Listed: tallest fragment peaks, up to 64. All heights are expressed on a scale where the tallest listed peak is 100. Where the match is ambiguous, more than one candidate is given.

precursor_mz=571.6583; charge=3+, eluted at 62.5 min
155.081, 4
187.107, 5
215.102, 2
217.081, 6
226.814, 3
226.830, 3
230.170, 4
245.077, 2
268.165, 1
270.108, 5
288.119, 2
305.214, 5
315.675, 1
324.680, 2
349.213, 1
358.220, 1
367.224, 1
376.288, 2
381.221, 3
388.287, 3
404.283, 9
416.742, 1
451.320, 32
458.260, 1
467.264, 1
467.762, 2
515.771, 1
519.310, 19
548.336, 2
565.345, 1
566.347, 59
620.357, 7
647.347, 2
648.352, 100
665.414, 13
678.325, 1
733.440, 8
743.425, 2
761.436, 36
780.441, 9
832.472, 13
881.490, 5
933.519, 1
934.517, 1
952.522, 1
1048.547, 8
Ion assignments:
- b3, 648.352
- y2, 566.347
- b4, 761.436
- y1, 451.320
- b2, 519.310
- y3, 665.414
- b5, 832.472
- y4, 780.441
- b1, 404.283
- b7, 1048.547
- a4, 733.440
- a3, 620.357
- int(TD), 217.081
- int(ATD-H2O), 270.108
- intact tag, 305.214
- int(DV-CO), 187.107
- y5, 881.490
- int(ATD), 288.119
- a1, 376.288
- int(DV), 215.102
- b4-H2O, 743.425
- y6-H2O++, 467.762
- y2-H2O, 548.336
- int(DE), 245.077
- y6-H2O, 934.517
- y6, 952.522
- b6, 933.519
Likeliest peptide: [TMTpro]-VDEIATDVDK[TMTpro]
Conf.: firm
PTMs: a TMTpro tag on the N-terminus and a TMTpro tag on K10
Molecular formula: C62[13C]14H127N13[15N]4O26
Error: +2.4 ppm
Intensity explained: 90%
Bonds covered: 9 of 9
Neutral mass: 1711.953 Da

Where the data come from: For digestion, trypsin was used. Instrument used: Orbitrap Fusion Lumos.